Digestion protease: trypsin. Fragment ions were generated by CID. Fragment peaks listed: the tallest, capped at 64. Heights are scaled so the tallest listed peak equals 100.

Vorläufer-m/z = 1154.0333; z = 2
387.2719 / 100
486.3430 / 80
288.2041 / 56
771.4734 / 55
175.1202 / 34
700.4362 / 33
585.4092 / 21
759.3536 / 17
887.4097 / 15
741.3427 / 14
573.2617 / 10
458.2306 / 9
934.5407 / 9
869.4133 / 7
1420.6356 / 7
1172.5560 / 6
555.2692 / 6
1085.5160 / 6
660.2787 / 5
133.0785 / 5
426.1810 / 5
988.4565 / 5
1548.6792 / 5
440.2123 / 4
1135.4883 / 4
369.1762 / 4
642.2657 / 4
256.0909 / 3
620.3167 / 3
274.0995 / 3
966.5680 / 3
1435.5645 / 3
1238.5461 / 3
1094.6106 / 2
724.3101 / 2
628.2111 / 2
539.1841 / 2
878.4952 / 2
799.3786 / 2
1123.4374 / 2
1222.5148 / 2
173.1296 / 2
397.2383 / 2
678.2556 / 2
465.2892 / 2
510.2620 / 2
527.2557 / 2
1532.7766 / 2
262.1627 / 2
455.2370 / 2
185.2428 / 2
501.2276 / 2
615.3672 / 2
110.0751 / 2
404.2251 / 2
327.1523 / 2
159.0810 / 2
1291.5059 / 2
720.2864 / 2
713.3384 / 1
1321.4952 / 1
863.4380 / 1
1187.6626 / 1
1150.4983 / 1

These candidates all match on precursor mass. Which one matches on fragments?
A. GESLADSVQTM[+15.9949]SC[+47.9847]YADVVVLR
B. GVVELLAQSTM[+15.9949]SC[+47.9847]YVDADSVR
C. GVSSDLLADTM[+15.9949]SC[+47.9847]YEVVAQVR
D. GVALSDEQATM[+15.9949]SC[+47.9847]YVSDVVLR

The answer is A, GESLADSVQTM[+15.9949]SC[+47.9847]YADVVVLR. Per candidate, the matched b and y ions number 21 for A, 1 for B, 1 for C and 4 for D.

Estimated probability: 0.90
What each peak is: 175.1202 -> y1 | 256.0909 -> b3-H2O | 274.0995 -> b3 | 288.2041 -> y2 | 369.1762 -> b4-H2O | 387.2719 -> y3 | 440.2123 -> b5-H2O | 458.2306 -> b5 | 486.3430 -> y4 | 573.2617 -> b6 | 585.4092 -> y5 | 642.2657 -> b7-H2O | 660.2787 -> b7 | 700.4362 -> y6 | 741.3427 -> b8-H2O | 759.3536 -> b8 | 771.4734 -> y7 | 869.4133 -> b9-H2O | 887.4097 -> b9 | 934.5407 -> y8 | 988.4565 -> b10 | 1085.5160 -> y9 | 1135.4883 -> b11 | 1172.5560 -> y10 | 1222.5148 -> b12 | 1420.6356 -> y12 | 1548.6792 -> y13